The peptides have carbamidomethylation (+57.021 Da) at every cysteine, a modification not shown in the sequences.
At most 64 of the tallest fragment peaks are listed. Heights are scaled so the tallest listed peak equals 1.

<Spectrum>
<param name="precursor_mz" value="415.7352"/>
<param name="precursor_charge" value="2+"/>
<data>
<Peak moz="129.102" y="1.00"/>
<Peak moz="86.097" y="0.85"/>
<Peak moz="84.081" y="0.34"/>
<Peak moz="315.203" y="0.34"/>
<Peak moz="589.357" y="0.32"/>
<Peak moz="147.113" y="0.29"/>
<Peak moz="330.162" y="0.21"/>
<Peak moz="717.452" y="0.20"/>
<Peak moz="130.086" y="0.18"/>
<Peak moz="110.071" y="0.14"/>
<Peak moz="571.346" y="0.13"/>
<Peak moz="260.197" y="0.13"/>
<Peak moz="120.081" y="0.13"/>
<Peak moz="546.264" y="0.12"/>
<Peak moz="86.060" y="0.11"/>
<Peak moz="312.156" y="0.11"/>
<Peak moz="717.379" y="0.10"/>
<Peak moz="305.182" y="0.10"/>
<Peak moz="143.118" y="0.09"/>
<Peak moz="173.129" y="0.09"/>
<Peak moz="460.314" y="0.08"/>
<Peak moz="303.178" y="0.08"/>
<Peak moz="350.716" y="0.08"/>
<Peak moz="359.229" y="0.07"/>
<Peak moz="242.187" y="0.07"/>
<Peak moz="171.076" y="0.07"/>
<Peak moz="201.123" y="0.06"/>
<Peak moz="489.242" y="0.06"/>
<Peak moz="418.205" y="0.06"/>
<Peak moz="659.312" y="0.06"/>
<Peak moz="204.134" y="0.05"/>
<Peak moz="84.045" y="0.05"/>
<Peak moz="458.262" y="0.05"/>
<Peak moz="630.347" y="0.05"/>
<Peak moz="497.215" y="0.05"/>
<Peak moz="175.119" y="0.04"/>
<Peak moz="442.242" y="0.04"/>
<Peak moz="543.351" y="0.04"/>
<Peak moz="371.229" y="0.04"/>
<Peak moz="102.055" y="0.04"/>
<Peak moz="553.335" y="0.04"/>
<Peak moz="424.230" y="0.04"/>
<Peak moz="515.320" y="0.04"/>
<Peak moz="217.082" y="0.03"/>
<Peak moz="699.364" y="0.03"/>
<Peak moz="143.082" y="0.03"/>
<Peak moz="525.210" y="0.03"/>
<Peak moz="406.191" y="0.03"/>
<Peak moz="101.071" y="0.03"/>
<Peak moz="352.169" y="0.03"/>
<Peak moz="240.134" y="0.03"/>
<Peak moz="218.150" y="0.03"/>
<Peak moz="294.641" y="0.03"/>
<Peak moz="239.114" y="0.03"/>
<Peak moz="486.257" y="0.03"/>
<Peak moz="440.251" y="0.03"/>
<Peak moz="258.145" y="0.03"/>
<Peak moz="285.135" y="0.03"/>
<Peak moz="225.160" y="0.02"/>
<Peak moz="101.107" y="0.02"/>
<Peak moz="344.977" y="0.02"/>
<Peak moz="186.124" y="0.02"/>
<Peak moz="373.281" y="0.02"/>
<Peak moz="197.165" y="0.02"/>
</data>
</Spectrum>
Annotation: 84.081 = immonium K-NH3, 86.097 = immonium L/I, 101.107 = immonium K, 129.102 = y1-H2O, 130.086 = y1-NH3, 147.113 = y1, 173.129 = a2, 201.123 = b2, 218.150 = y2, 315.203 = y3, 515.320 = y5, 630.347 = y6, 699.364 = y7-H2O, 717.379 = y7
Sequence: LSN(deam)TVPAK (prob. 0.99)
PTMs: deamidation on N3
Calculated mass: 829.4545 Da
Precursor mass error: +1.6 ppm
Matched intensity: 50%
Neutral mass: 829.456 Da
Residues the ladder does not order: T4-V5

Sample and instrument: The analysed material came from Borreliella burgdorferi. The sample: run type: fraction series; strain: B31-5A4; extract: total proteome, high pH reversed-phase fractionation; fraction: fraction 6.